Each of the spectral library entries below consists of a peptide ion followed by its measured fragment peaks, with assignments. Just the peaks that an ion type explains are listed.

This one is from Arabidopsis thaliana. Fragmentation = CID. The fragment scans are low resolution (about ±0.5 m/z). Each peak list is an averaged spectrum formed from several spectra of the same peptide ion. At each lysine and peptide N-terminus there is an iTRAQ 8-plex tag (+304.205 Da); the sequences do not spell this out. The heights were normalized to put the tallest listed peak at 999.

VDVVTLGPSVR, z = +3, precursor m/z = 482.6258
409.56	114	b5²⁺
457.23	999	b6-H2O²⁺
466.20	532	b6²⁺
494.66	527	b7²⁺
515.30	860	y5
516.24	63	y5+i
519.25	23	b2
729.50	66	y7
Confidence: 99%